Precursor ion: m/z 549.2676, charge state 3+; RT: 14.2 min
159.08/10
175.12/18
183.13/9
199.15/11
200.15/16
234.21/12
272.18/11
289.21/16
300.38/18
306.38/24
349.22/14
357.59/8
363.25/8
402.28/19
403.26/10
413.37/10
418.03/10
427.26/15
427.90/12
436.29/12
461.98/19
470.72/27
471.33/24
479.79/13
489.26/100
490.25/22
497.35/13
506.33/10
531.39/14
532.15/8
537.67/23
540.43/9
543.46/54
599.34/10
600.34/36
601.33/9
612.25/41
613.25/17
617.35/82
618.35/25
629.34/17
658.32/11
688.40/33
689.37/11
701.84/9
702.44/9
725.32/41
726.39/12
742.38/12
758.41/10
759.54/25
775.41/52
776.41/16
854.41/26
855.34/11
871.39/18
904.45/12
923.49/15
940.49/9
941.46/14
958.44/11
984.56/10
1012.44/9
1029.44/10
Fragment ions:
- y4, 489.26
- y5, 617.35
- parent-H2O+++, 543.46
- y7, 775.41
- b5-NH3, 612.25
- b6-NH3, 725.32
- y5-NH3, 600.34
- y6, 688.40
- y13++, 759.54
- y5 M+1, 618.35
- y4 M+1, 490.25
- y3, 402.28
- b7, 871.39
- y1, 175.12
- b5-NH3 M+1, 613.25
- b5, 629.34
- y2, 289.21
- y7 M+1, 776.41
- b8++, 479.79
- b6-NH3 M+1, 726.39
- b6, 742.38
- b7++, 436.29
- y8, 904.45
- b8, 958.44
- y2-NH3, 272.18
- y6 M+1, 689.37
- y7-NH3, 758.41
- y5-H2O, 599.34
- b9, 1029.44
- y5-NH3 M+1, 601.33
- y12++, 701.84
Ranking: {"QDNRDLESAQSLNR": "99%"}
Mods: none | Chemical formula: C64H108N24O27 | Share of listed intensity explained: 63% | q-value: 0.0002 | From protein: Protein jagged-1 (Jag1, Q9QXX0) | Protein positions: 1200-1213 | Precursor neutral mass: 1644.781 Da | Order taken from the database: N3-D5

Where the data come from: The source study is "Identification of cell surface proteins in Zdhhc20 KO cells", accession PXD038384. This one is from Mus musculus. Enzymatic digestion was performed using trypsin. The peptide ions were fragmented by HCD; the mass spectrometer was Orbitrap Fusion Lumos. Fragment m/z values are accurate only to about 0.5.